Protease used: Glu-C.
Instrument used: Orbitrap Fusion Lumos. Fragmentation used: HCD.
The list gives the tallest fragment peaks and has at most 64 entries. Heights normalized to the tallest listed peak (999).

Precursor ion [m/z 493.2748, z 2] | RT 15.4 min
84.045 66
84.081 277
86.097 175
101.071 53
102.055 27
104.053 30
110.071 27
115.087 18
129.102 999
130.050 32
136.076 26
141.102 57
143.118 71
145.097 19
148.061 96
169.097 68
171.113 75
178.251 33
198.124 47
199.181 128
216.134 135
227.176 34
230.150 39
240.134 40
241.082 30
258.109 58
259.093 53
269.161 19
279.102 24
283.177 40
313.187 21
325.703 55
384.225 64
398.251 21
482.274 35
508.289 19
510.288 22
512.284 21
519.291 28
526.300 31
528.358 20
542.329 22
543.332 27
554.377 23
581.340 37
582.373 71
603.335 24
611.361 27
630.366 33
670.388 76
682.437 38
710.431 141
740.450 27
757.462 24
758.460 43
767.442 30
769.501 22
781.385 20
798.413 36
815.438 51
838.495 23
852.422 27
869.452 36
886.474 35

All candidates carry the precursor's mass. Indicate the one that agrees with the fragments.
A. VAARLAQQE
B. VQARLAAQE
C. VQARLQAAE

Chosen: A (VAARLAQQE). Ion matches (b and y): 8 for A, 4 for B and 5 for C.

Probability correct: 0.99
Assignments:
ion	m/z
imm. E-H2O	84.045
imm. L/I	86.097
imm. Q	101.071
imm. E	102.055
y1-H2O+	130.050
a2+	143.118
y1+	148.061
b2+	171.113
y2-H2O+	258.109
y2-NH3+	259.093
b6-NH3++	283.177
internal-LAQ	313.187
b4+	398.251
a6+	554.377
b6+	582.373
a7+	682.437
b7+	710.431
y7-NH3+	798.413
y7+	815.438
b8+	838.495
y8-NH3+	869.452
y8+	886.474